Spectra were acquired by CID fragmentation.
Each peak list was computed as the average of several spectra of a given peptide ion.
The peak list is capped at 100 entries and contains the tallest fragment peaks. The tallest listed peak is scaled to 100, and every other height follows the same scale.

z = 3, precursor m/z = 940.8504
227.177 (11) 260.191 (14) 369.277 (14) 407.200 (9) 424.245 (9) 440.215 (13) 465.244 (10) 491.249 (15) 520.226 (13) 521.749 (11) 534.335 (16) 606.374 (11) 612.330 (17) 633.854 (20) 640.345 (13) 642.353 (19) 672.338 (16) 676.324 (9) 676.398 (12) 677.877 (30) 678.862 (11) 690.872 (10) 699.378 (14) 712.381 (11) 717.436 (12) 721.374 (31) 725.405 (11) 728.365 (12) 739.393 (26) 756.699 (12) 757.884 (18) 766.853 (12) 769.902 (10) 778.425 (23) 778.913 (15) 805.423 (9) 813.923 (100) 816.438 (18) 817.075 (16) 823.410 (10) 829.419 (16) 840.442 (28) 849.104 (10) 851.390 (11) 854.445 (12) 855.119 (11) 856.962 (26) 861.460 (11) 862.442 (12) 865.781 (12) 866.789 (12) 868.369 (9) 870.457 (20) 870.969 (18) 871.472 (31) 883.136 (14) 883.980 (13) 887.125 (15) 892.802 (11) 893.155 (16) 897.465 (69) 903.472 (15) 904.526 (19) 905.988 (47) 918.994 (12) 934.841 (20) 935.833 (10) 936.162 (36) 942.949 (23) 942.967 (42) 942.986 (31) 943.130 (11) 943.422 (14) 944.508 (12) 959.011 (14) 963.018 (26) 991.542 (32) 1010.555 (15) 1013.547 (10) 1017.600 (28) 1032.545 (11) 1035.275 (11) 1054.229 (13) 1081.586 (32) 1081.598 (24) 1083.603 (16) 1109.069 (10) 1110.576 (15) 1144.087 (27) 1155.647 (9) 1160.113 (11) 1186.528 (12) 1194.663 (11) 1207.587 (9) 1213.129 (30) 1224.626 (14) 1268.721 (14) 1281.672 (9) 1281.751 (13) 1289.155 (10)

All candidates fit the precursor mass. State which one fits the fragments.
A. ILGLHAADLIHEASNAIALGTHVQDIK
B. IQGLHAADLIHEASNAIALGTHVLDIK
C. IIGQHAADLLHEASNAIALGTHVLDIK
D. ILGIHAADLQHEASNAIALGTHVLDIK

(A)
Matched b and y ion counts: 21 for A, 2 for B, 3 for C and 8 for D.

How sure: 99%
Fragment ions:
260.191: y2
739.393: y6
840.442: y7
897.465: y8
1010.555: y9
1081.598: y10
1194.663: y11
959.011: y18++
1144.087: y22++
227.177: b2
534.335: b5
676.398: b7
904.526: b9
1017.600: b10
642.353: b12++
677.877: b13++
721.374: b14++
778.425: b15++
813.923: b16++
870.457: b17++
905.988: b18++
823.410: y7-NH3
725.405: y14-NH3++
1289.155: y25-NH3++
712.381: b14-H2O++
769.902: b15-NH3++
805.423: b16-NH3++
861.460: b17-H2O++
1032.545: b21-H2O++
934.841: precursor-H2O+++
870.969: b17++ 13C
871.472: b17++ 13C2